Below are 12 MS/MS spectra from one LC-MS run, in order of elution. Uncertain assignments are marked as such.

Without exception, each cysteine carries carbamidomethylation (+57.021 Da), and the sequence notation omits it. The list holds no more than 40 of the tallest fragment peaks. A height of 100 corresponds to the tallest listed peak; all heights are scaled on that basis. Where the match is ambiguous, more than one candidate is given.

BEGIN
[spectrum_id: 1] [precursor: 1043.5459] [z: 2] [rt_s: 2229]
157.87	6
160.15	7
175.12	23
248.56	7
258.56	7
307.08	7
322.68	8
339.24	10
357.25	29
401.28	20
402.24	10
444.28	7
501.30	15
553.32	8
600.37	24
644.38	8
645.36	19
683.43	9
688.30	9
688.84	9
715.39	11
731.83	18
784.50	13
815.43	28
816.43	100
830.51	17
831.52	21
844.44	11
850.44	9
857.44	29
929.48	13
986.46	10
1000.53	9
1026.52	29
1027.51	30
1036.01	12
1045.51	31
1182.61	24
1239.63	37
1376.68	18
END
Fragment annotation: none made
Likeliest peptide: not identified

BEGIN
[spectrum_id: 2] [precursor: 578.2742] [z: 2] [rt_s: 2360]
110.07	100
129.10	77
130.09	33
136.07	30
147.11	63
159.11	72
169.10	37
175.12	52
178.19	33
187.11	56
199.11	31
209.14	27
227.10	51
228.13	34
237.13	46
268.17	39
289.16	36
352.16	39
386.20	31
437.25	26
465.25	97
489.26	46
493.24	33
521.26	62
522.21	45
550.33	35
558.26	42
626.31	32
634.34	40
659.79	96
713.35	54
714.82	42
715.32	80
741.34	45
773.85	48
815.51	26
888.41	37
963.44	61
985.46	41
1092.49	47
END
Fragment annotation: 110.07 [Imm-H] | 129.10 [y(1)-18] | 130.09 [y(1)-17] | 147.11 [y(1)] | 386.20 [y(7)^2] | 521.26 [y(5)] | 522.21 [b(4)] | 634.34 [y(6)]
Likeliest peptide: (-17.03)-QWSHISESAK - high, 90%
Bonds covered: 4 of 9
Probable second peptide in the scan: VSVQPEESYSHWQR (3+), giving 175.12 [y(1)] | 187.11 [b(2)] | 489.26 [y(3)] | 626.31 [y(4)] | 713.35 [y(5)] | 963.44 [y(7)] | 1092.49 [y(8)]

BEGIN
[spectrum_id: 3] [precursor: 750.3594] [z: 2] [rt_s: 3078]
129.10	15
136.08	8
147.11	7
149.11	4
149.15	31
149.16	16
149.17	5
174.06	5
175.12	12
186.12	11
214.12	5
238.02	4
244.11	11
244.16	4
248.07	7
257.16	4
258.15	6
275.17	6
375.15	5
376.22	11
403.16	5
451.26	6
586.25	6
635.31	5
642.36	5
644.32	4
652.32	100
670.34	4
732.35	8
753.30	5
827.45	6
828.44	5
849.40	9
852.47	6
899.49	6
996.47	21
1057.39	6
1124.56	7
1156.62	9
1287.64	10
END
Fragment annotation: none made
Likeliest peptide: unknown

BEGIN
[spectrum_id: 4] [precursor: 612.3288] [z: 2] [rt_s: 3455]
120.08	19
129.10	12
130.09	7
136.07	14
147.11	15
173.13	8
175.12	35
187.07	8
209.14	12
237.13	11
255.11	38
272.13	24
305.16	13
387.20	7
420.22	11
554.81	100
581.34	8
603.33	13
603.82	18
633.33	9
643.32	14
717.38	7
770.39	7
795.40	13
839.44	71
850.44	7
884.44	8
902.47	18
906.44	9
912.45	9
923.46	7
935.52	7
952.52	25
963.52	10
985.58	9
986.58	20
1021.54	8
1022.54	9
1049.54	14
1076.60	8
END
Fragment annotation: 120.08 [Imm-F] | 136.07 [Imm-Y] | 175.12 [y(1)] | 255.11 [b(2)-17] | 272.13 [b(2)] | 305.16 [y(2)-17] | 420.22 [y(7)^2] | 554.81 [y(9)^2] | 581.34 [b(5)] | 603.33 [parent-18^2] | 603.82 [parent-17^2] | 643.32 [y(5)] | 839.44 [y(7)] | 902.47 [b(8)] | 952.52 [y(8)] | 1021.54 [a(9)] | 1022.54 [a(9) isotope] | 1049.54 [b(9)]
Likeliest peptide: DRIPVYSAFR - very high, 99%
Bonds covered: 6 of 9

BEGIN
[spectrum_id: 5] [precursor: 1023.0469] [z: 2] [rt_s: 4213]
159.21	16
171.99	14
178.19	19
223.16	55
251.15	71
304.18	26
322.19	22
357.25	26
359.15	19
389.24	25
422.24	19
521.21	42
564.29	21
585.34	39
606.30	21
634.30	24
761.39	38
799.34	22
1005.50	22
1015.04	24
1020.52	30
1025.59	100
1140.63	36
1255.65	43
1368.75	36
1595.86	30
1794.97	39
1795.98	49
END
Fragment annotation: 223.16 [a(2)] | 251.15 [b(2)] | 304.18 [b(3)-18] | 322.19 [b(3)] | 564.29 [b(5)] | 1020.52 [b(9)] | 1025.59 [y(9)] | 1140.63 [y(10)] | 1255.65 [y(11)] | 1368.75 [y(12)] | 1595.86 [y(14)] | 1794.97 [y(16)] | 1795.98 [y(16) isotope]
Likeliest peptide: HLAQNLIDDGPVRPSVWK - high, 90%
Bonds covered: 8 of 17

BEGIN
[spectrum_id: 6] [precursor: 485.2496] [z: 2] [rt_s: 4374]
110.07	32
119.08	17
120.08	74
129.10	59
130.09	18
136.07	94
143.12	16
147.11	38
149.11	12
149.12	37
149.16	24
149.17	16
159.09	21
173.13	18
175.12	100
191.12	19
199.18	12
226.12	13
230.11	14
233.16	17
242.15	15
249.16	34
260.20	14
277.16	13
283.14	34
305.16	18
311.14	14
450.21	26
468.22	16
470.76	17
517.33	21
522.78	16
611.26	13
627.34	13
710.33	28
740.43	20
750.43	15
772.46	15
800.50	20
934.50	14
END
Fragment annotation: none made
Likeliest peptide: unknown

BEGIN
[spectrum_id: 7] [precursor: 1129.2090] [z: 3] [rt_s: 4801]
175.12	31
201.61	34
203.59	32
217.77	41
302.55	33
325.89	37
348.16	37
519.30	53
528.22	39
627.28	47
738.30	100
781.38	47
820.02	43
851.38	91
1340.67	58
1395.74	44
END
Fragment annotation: none made
Likeliest peptide: no peptide assigned

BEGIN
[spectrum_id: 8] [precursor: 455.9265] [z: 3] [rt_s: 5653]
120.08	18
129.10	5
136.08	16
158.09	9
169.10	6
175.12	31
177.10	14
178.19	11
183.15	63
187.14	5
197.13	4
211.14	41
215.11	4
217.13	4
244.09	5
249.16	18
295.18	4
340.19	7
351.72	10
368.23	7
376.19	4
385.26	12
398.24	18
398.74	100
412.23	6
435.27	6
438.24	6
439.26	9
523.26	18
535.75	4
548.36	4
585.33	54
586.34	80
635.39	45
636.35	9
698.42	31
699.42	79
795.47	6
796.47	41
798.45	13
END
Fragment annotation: none made
Likeliest peptide: no confident match

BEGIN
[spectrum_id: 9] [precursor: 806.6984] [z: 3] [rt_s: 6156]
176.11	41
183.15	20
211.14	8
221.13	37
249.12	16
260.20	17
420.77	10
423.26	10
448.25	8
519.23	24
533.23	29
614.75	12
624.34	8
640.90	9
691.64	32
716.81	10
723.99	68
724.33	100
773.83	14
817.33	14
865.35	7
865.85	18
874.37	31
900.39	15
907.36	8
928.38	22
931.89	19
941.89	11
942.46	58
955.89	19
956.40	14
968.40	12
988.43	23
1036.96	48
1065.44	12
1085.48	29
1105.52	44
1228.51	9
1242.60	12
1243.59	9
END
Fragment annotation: none made
Likeliest peptide: unidentified

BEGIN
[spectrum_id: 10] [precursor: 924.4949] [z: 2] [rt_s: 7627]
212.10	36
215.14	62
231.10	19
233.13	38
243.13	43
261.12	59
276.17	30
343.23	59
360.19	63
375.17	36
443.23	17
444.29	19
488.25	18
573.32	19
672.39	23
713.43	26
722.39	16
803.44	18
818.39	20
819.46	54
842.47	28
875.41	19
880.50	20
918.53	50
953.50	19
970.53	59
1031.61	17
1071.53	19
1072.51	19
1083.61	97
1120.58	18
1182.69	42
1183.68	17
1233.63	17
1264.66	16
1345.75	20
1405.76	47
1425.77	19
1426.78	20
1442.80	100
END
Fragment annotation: none made
Likeliest peptide: none found
Some peaks fit a peptide that may have been co-isolated: FKPSYVHSFGLTPNYIVFVETPVK (3+), giving 276.17 [b(2)] | 343.23 [y(3)] | 573.32 [y(5)] | 672.39 [y(6)] | 722.39 [b(6)] | 819.46 [y(7)] | 918.53 [y(8)] | 1031.61 [y(9)]

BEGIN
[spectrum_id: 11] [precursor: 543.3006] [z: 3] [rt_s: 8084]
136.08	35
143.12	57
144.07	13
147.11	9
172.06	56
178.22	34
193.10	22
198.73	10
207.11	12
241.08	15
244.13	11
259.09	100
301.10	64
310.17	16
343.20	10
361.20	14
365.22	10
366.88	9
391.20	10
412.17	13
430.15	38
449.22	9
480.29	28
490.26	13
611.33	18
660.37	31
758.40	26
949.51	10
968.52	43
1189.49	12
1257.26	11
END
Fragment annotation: 136.08 [Imm-Y] | 143.12 [a(2)] | 147.11 [y(1)] | 310.17 [y(2)] | 343.20 [internal VDK] | 391.20 [internal DKF] | 449.22 [internal FMAV] | 480.29 [y(4)] | 490.26 [internal VDKF] | 611.33 [y(5)] | 660.37 [b(6)] | 758.40 [y(6)] | 968.52 [y(8)]
Likeliest peptide: GLVDKFPLFMAVYK - high, 90%
Bonds covered: 6 of 13

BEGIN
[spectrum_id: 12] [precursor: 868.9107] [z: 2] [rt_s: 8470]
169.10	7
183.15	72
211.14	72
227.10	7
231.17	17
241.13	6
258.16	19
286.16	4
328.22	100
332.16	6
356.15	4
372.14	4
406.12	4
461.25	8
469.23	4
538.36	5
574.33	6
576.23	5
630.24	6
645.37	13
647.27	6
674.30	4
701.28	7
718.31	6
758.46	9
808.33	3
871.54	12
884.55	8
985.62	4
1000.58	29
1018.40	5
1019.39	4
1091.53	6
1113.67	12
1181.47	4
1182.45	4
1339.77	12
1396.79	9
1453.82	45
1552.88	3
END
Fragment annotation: 231.17 [y(2)] | 328.22 [y(3)] | 406.12 [b(3)] | 538.36 [y(5)] | 576.23 [b(5)] | 630.24 [b(6)-17] | 647.27 [b(6)] | 701.28 [b(7)-17] | 718.31 [b(7)] | 1018.40 [b(10)-18] | 1019.39 [b(10)-17] | 1181.47 [b(11)-18] | 1182.45 [b(11)-17]
Likeliest peptide: NMCGLAACASYPIPLV - high, 90%
Bonds covered: 7 of 15

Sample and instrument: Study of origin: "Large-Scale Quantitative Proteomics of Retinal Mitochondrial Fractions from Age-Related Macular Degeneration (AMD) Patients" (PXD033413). The sample under study is from Homo sapiens. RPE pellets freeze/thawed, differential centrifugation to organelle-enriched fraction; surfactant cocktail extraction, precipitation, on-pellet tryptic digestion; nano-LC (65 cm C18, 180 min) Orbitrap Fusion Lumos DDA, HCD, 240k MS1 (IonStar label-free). Experimental condition: material: retinal pigment epithelium, organelle-enriched fraction; clinical group: no AMD (Minnesota Grading System stage 1). The protease used was trypsin. Run on Orbitrap Fusion Lumos.